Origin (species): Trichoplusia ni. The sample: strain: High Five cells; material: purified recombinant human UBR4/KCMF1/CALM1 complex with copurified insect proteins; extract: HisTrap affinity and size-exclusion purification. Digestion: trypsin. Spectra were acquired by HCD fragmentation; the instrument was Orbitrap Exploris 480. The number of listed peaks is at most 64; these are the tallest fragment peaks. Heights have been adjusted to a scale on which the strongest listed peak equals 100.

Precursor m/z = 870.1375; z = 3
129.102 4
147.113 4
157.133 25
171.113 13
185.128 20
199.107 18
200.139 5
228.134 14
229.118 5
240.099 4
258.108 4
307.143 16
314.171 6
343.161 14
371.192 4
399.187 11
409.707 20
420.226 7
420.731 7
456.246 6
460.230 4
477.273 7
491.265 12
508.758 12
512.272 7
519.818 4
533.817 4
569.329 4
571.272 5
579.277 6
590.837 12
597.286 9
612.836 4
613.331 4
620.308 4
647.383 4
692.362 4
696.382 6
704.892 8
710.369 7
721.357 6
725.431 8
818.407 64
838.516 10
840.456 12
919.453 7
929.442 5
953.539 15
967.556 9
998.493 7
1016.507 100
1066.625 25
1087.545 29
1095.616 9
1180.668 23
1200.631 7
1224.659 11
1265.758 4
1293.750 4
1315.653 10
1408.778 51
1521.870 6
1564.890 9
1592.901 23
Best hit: ALEQELRLLNIDIAPTPTEAIC[Carbamidomethyl]K (0.99)
Molecular formula: C114H194N30O37S; Monoisotopic mass: 2607.3942 Da; Precursor error: -1.3 ppm; Share of listed intensity explained: 88%; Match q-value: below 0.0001; From protein: DNA methyltransferase 1-associated protein 1 (LOC113497608, A0A7E5VXE6); Residues: 365-387; Species: Trichoplusia ni; Observed mass: 2607.391 Da; Order not fixed by the main ion series: A1-L2, Q4-E5, L6-R7
Fragment assignments:
  147.113 y(1)
  307.143 y(2)
  420.226 y(3)
  491.265 y(4)
  620.308 y(5)
  721.357 y(6)
  818.407 y(7)
  409.707 y(7)(2+)
  919.453 y(8)
  460.230 y(8)(2+)
  1016.507 y(9)
  508.758 y(9)(2+)
  1087.545 y(10)
  1200.631 y(11)
  1315.653 y(12)
  185.128 b(2)
  314.171 b(3)
  571.272 b(5)
  840.456 b(7)
  420.731 b(7)(2+)
  953.539 b(8)
  477.273 b(8)(2+)
  1066.625 b(9)
  533.817 b(9)(2+)
  1180.668 b(10)
  590.837 b(10)(2+)
  1293.750 b(11)
  647.383 b(11)(2+)
  1408.778 b(12)
  704.892 b(12)(2+)
  1521.870 b(13)
  1592.901 b(14)
  129.102 y(1)-H2O
  998.493 y(9)-H2O
  696.382 b(12)-NH3(2+)
  157.133 a(2)
  1265.758 a(11)
  171.113 int PT-CO
  199.107 int PT
  200.139 int LN-CO
  228.134 int LN
  229.118 int ID
  240.099 int EQ-H2O
  258.108 int EQ
  343.161 int NID
  371.192 int LEQ
  399.187 int PTEA
  456.246 int LNID
  512.272 int PTEAI
  597.286 int PTPTEA